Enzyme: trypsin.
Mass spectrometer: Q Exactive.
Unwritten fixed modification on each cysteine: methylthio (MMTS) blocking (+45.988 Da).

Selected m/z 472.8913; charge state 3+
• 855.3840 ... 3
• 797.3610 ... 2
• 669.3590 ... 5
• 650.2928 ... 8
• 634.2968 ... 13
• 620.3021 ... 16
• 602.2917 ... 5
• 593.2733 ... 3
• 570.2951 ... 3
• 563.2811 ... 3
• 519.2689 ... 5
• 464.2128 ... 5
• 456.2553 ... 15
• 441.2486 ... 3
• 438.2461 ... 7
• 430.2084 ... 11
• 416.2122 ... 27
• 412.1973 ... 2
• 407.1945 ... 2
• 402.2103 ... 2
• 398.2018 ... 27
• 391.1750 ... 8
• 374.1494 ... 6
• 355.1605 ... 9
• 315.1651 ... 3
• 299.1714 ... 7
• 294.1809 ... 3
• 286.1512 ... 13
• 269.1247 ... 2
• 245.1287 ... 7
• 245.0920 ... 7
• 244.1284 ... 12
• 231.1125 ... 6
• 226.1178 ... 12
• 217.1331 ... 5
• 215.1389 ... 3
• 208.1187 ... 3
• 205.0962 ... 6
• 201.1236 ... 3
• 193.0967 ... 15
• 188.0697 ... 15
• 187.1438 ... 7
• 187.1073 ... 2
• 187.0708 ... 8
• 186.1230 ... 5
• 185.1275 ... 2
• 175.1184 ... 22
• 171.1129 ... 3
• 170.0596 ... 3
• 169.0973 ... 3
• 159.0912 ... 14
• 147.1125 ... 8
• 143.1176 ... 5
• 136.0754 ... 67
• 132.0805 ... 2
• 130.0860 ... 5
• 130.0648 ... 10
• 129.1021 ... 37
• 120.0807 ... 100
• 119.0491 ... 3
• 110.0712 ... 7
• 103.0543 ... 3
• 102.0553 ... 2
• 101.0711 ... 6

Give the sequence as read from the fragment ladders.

The neutral mass is 1415.652 Da for the 3+ precursor at m/z 472.8913.

y series from the C-terminal end, starting value H2O + H+ (19.018):
y1 205.0962: +186.0784 = W
y2 391.1750: +186.0788 = W
y3 519.2689: +128.0939 = K
y4 634.2968: +115.0279 = D
y5 797.3610: +163.0642 = Y
From the final y ion to the full peptide (MH+): 619.30 = a gap, not read here

Here is the b series, read from the N-terminus and starting from a proton (1.007):
b2 186.1230: +185.1157 = a gap that fits G + K (order open)
b3 315.1651: +129.0421 = E
b4 416.2122: +101.0471 = T
b5 563.2811: +147.0689 = F
b6 620.3021: +57.0210 = G

What the steps support is [185.1157]ETFGYDKWW; they leave the rest open.

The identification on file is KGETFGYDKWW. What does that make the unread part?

KG weighs 185.116, for the gap of 185.1157.
The whole peptide comes to 1415.651 Da, against 1415.652 measured.

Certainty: confident, 99%
Matched peaks:
imm. E	102.06
imm. F	120.08
imm. Y	136.08
imm. W	159.09
b2-NH3	169.10
b2	186.12
internal GE	187.07
y1	205.10
internal DK	244.13
b3	315.17
y2	391.18
b4-H2O	398.20
internal YDK	407.19
b4	416.21
internal DKW	430.21
internal GYDK	464.21
y3	519.27
b5	563.28
internal YDKW	593.27
b6-H2O	602.29
b6	620.30
y4	634.30
y5	797.36